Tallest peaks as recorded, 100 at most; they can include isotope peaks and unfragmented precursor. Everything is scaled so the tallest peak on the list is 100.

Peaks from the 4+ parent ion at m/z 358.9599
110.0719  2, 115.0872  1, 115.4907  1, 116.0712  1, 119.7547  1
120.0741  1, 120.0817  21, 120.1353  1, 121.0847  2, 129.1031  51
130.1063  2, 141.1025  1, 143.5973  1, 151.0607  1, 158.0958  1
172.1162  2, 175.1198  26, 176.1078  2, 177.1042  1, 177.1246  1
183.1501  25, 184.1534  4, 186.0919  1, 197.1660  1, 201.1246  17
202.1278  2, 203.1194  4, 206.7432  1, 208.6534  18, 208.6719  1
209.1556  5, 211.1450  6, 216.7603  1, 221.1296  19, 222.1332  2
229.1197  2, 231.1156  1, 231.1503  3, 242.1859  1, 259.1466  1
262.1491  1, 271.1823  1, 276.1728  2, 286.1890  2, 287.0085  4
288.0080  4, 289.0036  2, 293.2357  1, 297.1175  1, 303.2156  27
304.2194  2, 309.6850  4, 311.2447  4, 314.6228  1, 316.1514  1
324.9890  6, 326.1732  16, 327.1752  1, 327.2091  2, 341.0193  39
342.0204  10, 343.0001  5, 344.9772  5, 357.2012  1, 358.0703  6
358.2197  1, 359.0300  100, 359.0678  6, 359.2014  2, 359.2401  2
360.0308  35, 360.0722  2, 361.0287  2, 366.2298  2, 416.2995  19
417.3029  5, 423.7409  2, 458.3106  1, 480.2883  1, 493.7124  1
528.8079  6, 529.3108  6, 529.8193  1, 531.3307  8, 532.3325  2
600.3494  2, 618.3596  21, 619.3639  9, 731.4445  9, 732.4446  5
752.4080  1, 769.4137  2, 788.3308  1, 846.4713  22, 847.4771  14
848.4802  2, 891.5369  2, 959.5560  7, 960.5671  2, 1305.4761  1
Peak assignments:
175.1198 → y1
303.2156 → y2
416.2995 → y3
208.6534 → y3^2
531.3307 → y4
618.3596 → y5
309.6850 → y5^2
731.4445 → y6
366.2298 → y6^2
846.4713 → y7
423.7409 → y7^2
959.5560 → y8
528.8079 → y9^2
158.0958 → y1-NH3
286.1890 → y2-NH3
143.5973 → y2-NH3^2
600.3494 → y5-H2O
231.1156 → b2-H2O
221.1296 → a2
183.1501 → internal-PI-CO
201.1246 → internal-LS
211.1450 → internal-PI
229.1197 → internal-ID
242.1859 → internal-LK
276.1728 → internal-FK
316.1514 → internal-DLS
326.1732 → internal-PID
120.0817 → immonium F
121.0847 → immonium F iso1
184.1534 → internal-PI-CO iso1
202.1278 → internal-LS iso1
209.1556 → y3^2 iso1
222.1332 → a2 iso1
304.2194 → y2 iso1
327.1752 → internal-PID iso1
417.3029 → y3 iso1
529.3108 → y9^2 iso1
532.3325 → y4 iso1
619.3639 → y5 iso1
732.4446 → y6 iso1
847.4771 → y7 iso1
848.4802 → y7 iso2
960.5671 → y8 iso1
Sequence: TFKPIDLSDLKR
How sure: near certain
Next best: -
Theoretical neutral mass: 1431.8086 Da; Precursor mass error: +1.3 ppm; Matched intensity: 51%; Backbone bonds with an ion: 9 of 11; Protein match: Mapk-regulated corepressor-interacting protein 1 (MCRIP1, C9JLW8); Position in protein: 77-88; Taxon: Homo sapiens; Order not shown by the fragments: T1-K3

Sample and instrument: This sample is of Homo sapiens origin. Digested with trypsin. Fragmentation | HCD.